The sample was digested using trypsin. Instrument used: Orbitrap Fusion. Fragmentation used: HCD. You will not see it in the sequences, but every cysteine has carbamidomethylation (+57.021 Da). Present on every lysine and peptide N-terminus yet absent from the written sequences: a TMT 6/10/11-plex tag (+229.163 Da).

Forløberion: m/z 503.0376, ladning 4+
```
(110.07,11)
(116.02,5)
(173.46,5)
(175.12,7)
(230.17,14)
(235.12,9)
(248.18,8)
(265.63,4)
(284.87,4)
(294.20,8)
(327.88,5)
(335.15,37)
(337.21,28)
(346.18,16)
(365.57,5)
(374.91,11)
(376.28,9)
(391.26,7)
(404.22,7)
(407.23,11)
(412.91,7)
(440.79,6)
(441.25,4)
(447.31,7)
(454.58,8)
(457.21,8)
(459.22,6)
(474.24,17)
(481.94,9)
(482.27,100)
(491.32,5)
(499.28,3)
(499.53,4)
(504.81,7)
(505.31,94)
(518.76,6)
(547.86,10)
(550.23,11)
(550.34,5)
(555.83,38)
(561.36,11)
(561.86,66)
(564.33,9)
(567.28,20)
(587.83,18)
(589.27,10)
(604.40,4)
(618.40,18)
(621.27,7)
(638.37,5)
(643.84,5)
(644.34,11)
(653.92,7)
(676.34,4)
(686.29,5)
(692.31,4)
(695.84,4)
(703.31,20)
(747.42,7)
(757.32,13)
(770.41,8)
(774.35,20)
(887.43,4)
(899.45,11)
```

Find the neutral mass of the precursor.
With 1.00728 as the proton mass, (m/z − 1.00728) × 4 = 2008.121 Da.

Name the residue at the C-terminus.
Residue: arginine (R).

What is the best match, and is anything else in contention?
HGKVEIIANDQGNR
Match confidence: 99%

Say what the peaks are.
y1 +R = 175.12, y3 +GN = 346.18, y4 +Q = 474.24, y5 +D = 589.27, y6 +N = 703.31, y7 +A = 774.35, y8 +I = 887.43, b3^2 +HGK = 391.26, b4^2 +V = 440.79, b4^3 = 294.20, b5^2 +E = 505.31, b5^3 = 337.21, b6^2 +I = 561.86, b6^3 = 374.91, b7^2 +I = 618.40, b8^2 +A = 653.92, y4-NH3 = 457.21, y6-NH3 = 686.29, y7-NH3 = 757.32, immonium H = 110.07, tag ion = 230.17

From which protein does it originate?
Heat shock-related 70 kDa protein 2 (HSPA2, P54652), residues 24 to 37 (shared; other genes: 3).

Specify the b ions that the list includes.
b3, b4, b5, b6, b7 and b8.